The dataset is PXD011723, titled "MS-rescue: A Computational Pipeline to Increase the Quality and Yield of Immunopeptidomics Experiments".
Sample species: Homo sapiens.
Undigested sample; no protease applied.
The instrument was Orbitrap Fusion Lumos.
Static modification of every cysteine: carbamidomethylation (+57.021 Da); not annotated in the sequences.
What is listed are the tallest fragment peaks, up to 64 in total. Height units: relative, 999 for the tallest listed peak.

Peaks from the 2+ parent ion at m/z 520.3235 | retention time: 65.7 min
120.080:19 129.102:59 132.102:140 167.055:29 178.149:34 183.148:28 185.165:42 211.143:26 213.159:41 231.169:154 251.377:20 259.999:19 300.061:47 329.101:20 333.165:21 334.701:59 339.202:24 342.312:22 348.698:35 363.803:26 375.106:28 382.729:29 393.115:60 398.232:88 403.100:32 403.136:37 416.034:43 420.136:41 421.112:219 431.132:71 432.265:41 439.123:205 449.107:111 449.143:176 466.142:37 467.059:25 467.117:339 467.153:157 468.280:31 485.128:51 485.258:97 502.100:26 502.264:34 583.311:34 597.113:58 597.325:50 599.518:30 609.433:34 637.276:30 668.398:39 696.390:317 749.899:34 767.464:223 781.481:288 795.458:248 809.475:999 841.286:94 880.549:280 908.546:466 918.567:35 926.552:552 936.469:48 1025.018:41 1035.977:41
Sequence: LPEKEVLVL, confident, 99%
Mods: none
Mass error: -0.0 ppm
Intensity explained: 51%
Bonds covered: 7 of 8
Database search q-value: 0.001
Taxon: Homo sapiens
Ions assigned: b7 = 809.475 | y8 = 926.552 | b8 = 908.546 | b6 = 696.390 | a7 = 781.481 | a8 = 880.549 | y2 = 231.169 | y1 = 132.102 | b5 = 597.325 | y2-H2O = 213.159 | a6 = 668.398 | b6 2+ = 348.698 | int PEKEV = 583.311 | b4 = 468.280 | a2 = 183.148 | b2 = 211.143